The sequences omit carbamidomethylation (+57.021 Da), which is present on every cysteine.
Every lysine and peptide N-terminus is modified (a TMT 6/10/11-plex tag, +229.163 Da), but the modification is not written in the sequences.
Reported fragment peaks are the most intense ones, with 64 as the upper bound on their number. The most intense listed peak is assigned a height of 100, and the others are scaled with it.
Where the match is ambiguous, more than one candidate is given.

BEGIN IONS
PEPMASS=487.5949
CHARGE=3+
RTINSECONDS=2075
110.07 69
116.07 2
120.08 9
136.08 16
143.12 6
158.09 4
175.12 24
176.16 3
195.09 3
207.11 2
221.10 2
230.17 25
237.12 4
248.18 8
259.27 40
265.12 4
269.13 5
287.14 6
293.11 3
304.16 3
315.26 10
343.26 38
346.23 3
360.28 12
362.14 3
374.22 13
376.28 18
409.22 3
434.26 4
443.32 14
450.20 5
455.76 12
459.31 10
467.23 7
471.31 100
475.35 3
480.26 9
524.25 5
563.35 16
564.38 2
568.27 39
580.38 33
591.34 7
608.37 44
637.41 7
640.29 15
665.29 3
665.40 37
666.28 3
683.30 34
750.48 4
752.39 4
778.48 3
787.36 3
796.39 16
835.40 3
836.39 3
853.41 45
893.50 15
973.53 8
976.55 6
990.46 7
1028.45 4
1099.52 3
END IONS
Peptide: LQHGLDTYER
Est. probability: 99%
Mods: only the fixed ones
Formula: C61[13C]4H102N17[15N]O20
Theoretical neutral mass: 1459.7622 Da
Bond coverage: 9 of 9
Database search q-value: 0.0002
From protein: Chromosome partition protein Smc (smc, P51834)
Species: Bacillus subtilis
Order not fixed by the main ion series: none
Ion assignments:
110.07  H immonium
136.08  Y immonium
158.09  y1-NH3+
175.12  y1+
195.09  int(HG)
230.17  tag ion
237.12  int(TY-CO)
265.12  int(TY)
287.14  y2-NH3+
293.11  int(YE)
304.16  y2+
315.26  a1+
343.26  b1+
443.32  a2+
450.20  y3-NH3+
467.23  y3+
471.31  b2+
568.27  y4+
580.38  a3+
591.34  b3-NH3+
608.37  b3+
665.29  y5-H2O+
665.40  b4+
666.28  y5-NH3+
683.30  y5+
750.48  a5+
778.48  b5+
796.39  y6+
835.40  y7-H2O+
836.39  y7-NH3+
853.41  y7+
893.50  b6+
976.55  b7-H2O+
990.46  y8+

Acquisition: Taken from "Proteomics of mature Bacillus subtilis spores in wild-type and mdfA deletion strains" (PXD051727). The sample material stems from Bacillus subtilis PY79. Spores lysed in 8 M urea, reduced with TCEP, alkylated with chloroacetamide, digested with LysC and trypsin, C18 desalted, TMT10plex labelled, high-pH reversed-phase fractionated into 8 fractions; nano-UPLC C18 with Orbitrap Fusion Lumos HCD data-dependent acquisition. The sample: strain: PY79; material: mature spores; extract: high pH reversed-phase peptide fraction; fraction: 2. Peptides were generated by digestion with trypsin.